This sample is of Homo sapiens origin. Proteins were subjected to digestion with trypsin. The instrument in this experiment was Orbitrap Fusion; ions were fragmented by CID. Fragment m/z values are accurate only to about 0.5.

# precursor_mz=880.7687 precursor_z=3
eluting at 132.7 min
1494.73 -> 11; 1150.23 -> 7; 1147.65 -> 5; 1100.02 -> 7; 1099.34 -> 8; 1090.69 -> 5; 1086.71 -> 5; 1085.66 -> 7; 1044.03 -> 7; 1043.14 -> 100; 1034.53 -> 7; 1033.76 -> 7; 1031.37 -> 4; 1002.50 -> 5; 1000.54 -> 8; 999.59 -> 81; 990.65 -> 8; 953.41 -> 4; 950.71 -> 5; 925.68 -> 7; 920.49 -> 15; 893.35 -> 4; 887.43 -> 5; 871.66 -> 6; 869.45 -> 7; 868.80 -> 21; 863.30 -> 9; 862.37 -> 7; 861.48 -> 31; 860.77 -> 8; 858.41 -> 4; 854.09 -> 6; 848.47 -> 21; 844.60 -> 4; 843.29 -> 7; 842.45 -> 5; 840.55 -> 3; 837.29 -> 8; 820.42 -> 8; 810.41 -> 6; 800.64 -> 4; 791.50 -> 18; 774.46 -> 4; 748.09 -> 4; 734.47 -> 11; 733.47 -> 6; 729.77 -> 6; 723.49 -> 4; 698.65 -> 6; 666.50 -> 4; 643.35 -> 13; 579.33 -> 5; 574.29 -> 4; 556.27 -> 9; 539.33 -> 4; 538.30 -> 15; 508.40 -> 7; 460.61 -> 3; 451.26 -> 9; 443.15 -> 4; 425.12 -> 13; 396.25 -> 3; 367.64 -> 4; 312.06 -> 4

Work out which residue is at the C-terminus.
Residue: lysine (K).

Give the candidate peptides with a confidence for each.
(+42.01)-AVETLSPDWEFDRVDDGSQK(+304.21) - 99%

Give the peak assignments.
451.26 is y1, 579.33 is y2, 666.50 is y3, 723.49 is y4, 953.41 is y6, 800.64 is y11²⁺, 999.59 is y14²⁺, 1043.14 is y15²⁺, 1099.34 is y16²⁺, 1150.23 is y17²⁺, 443.15 is b4, 556.27 is b5, 643.35 is b6, 844.60 is b14²⁺, 1031.37 is b18²⁺, 820.42 is y5-H2O, 791.50 is y11-H2O²⁺, 990.65 is y14-H2O²⁺, 425.12 is b4-H2O, 538.30 is b5-H2O, 837.29 is b8-H2O or y19-H2O³⁺, 539.33 is b5-H2O isotope

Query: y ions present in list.
y1, y2, y3, y4, y6, y11, y14, y15, y16 and y17.